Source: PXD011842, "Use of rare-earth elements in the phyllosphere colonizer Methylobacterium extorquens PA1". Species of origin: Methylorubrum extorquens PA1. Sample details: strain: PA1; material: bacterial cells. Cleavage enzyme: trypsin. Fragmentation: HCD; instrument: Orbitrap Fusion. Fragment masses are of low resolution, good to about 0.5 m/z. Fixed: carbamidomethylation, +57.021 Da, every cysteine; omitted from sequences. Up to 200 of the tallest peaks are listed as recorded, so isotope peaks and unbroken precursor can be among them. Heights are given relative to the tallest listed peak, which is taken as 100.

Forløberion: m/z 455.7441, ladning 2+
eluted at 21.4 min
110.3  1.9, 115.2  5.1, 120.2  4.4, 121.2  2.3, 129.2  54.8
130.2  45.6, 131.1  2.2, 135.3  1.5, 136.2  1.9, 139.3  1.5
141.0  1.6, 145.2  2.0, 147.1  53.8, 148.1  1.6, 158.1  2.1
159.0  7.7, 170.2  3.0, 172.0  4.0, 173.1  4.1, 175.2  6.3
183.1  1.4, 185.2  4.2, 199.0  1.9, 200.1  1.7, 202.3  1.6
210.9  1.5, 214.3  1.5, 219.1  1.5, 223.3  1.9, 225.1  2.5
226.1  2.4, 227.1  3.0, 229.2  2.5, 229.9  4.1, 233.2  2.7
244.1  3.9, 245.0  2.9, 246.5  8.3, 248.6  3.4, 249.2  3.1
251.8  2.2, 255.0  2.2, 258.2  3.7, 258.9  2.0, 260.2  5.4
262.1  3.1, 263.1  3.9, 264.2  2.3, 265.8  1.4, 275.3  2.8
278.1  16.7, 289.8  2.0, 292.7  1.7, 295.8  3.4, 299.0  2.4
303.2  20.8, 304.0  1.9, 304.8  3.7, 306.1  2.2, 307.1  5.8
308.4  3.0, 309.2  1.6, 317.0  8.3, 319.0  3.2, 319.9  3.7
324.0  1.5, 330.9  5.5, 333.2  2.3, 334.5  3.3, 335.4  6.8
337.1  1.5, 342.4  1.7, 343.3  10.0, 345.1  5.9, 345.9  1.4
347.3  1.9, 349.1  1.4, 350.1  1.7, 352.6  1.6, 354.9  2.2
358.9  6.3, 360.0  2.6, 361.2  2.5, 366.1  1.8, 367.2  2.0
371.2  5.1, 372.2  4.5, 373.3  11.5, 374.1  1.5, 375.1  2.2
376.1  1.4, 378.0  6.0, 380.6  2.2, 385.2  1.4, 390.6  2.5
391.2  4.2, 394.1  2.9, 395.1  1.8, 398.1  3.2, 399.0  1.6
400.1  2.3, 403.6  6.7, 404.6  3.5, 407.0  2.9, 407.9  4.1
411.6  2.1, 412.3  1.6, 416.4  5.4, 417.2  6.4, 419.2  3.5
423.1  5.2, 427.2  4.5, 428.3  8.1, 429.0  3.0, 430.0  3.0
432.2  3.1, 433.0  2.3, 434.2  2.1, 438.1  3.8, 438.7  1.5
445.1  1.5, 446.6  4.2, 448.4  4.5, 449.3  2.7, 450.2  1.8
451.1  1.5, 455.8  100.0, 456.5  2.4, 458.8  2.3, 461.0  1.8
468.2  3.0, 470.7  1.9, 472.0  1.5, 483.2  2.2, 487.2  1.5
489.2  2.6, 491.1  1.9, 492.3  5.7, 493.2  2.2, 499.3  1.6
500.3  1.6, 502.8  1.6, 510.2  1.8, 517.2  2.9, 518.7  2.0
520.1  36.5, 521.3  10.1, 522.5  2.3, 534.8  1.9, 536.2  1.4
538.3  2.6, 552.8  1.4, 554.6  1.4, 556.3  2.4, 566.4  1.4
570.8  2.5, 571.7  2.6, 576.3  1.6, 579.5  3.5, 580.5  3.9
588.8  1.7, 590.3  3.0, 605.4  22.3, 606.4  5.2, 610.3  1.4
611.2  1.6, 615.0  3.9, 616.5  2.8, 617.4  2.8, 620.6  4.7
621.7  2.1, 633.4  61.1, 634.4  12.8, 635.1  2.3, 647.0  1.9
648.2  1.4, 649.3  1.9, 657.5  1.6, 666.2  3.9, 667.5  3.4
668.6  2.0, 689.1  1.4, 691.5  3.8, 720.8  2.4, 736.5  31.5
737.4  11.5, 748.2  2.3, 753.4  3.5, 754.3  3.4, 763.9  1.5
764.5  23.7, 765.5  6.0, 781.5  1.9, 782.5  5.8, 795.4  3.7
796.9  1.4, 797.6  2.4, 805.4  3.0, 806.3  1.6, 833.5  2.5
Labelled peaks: y1 +K at 147.1, y2 +M at 278.1, y3 +L at 391.2, b2 +SR at 244.1, b4 +EF at 520.1, b5 +L at 633.4, b6 +M at 764.5, y1-H2O at 129.2, y2-H2O at 260.2, a3 at 345.1, b3 or y3-H2O at 373.3, b4 M+1 at 521.3, b5 M+1 at 634.4, b6 M+1 at 765.5
Best candidate: SREFLMK (confidence 98%)
PTMs: none
Chemical formula: C40H67N11O11S
Share of listed intensity explained: 29%
Backbone bonds with an ion: 4 of 6
Measured neutral mass: 909.474 Da